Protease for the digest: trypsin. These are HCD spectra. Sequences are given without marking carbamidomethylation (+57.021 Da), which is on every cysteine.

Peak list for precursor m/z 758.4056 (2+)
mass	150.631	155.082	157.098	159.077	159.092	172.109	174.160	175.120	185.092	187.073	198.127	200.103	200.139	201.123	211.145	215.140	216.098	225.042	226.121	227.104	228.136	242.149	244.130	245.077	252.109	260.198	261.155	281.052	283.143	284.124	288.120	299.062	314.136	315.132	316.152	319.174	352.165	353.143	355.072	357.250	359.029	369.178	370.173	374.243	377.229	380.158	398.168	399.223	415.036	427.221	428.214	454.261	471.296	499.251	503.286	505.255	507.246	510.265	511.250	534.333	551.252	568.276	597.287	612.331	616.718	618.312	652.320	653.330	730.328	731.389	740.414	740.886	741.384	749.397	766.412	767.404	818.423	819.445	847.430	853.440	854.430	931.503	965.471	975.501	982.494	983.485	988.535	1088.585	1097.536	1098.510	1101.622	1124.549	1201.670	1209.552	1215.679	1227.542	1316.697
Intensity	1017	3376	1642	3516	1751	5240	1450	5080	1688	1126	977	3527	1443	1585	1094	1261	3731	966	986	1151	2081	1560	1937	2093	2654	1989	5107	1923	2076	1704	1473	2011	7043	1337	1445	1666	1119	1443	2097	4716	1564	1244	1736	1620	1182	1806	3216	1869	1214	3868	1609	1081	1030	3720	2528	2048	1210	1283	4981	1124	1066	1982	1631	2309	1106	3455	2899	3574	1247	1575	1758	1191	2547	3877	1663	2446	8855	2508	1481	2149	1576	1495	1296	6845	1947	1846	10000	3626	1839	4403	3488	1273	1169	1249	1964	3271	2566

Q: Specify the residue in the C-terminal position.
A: Lysine (K)

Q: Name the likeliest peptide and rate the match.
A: QATNLGISIDEINK [very strong, 99%]

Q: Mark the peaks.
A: y9 = 988.535 | y7 = 818.423 | a2 = 172.109 | y2 = 261.155 | b5-NH3 = 511.250 | precursor-H2O 2+ = 749.397 | b2 = 200.103 | y10 = 1101.622 | y5 = 618.312 | b4-NH3 = 398.168 | y12 = 1316.697 | y4 = 503.286 | b8-H2O = 767.404 | b3-H2O = 283.143 | b6-NH3 = 568.276 | y11 = 1215.679 | y2-NH3 = 244.130 | b3-NH3 = 284.124 | y3 = 374.243 | y6 = 731.389 | y8 = 931.503 | internal SID = 316.152 | b5-H2O = 510.265 | b11-H2O = 1124.549